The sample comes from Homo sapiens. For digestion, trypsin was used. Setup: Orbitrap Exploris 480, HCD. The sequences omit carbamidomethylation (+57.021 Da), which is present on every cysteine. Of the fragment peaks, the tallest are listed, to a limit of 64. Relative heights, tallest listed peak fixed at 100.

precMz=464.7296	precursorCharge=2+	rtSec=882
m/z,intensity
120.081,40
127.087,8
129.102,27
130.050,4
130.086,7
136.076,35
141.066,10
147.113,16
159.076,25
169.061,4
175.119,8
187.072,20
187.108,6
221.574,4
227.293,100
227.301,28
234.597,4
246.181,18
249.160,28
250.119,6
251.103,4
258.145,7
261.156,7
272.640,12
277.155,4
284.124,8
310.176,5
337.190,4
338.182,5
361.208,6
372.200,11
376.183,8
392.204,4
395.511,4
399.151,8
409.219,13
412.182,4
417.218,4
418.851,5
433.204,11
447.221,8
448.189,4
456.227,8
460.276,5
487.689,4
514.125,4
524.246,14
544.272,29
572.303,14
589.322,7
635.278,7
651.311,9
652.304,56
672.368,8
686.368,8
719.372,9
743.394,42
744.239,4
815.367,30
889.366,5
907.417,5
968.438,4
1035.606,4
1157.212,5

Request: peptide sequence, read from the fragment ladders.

The 2+ precursor ion, m/z 464.7296, has neutral mass 927.445 Da.

y series, read from the C-terminus, beginning at water plus a proton (19.018):
y1 175.119: +156.101 = R
y2 338.182: +163.063 = Y
y3 409.219: +71.037 = A
y4 524.246: +115.027 = D
y5 652.304: +128.058 = Q
y6 815.367: +163.063 = Y
Last y ion to MH+: 113.08 = L/I

So the match is IYQDAYR, and its mass works out to 927.445 Da. The mass differences alone cannot distinguish L from I.

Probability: 99%
Ions assigned: 175.12 y1, 338.18 y2, 409.22 y3, 524.25 y4, 652.30 y5, 815.37 y6, 277.16 b2, 635.28 y5-NH3, 249.16 a2, 136.08 imm(Y)
Probable co-eluting peptide: KGTVEGFEPADNK (3+, m/z 464.56): 147.11 y1, 261.16 y2, 376.18 y3, 447.22 y4, 544.27 y5, 572.30 b6, 719.37 b7